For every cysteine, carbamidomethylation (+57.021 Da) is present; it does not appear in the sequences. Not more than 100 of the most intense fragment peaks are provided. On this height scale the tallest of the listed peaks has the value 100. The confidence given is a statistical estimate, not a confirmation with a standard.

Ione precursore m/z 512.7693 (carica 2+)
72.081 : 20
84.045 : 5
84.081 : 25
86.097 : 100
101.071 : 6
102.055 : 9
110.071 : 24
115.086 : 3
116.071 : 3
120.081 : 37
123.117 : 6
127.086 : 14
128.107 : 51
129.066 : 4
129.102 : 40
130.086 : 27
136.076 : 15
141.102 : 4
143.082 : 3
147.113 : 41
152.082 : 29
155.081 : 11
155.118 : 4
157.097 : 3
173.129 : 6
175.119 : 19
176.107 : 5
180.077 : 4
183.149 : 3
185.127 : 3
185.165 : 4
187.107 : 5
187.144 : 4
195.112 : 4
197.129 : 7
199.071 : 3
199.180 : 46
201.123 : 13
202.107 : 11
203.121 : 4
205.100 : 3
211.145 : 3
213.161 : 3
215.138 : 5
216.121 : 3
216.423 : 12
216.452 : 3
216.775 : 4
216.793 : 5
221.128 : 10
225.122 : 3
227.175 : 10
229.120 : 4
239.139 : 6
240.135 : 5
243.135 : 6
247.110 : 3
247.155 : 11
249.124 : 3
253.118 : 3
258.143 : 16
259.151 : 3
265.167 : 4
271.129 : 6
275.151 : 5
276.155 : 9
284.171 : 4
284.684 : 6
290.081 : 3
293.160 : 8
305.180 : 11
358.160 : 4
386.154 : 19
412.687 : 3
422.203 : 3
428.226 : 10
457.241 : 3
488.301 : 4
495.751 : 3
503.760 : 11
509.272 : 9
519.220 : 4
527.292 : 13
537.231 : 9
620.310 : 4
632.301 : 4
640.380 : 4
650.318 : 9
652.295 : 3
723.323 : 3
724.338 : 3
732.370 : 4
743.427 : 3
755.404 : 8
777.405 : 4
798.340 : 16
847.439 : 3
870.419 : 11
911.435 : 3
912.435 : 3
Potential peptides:
- [+42.0106]-HLEDIVEK, probability 0.90
Mods: acetylation on the N-terminus
Molecular formula: C45H73N11O16
Theoretical neutral mass: 1023.5237 Da
Precursor error: +0.4 ppm
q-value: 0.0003
From protein: Ribosome-binding protein 1 (Rrbp1, Q99PL5)
Observed mass: 1023.524 Da
Residues the ladder does not order: none
Peak annotations: 72.081: imm. V, 84.045: imm. E-H2O, 84.081: imm. K-NH3, 86.097: imm. L/I, 102.055: imm. E, 110.071: imm. H, 129.102: y1-H2O, 130.086: y1-NH3, 147.113: y1, 152.082: a1, 180.077: b1, 258.143: y2-H2O, 265.167: a2, 275.151: b2-H2O, 276.155: y2, 293.160: b2, 358.160: internal LED, 422.203: b3, 503.760: parent-H2O 2+, 519.220: b4-H2O, 537.231: b4, 632.301: b5-H2O, 650.318: b5, 732.370: y6

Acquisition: The material is from Mus musculus. Sample details: strain: C57BL/6; material: jejunum enterocytes. The digesting enzyme was trypsin. Fragmented by HCD.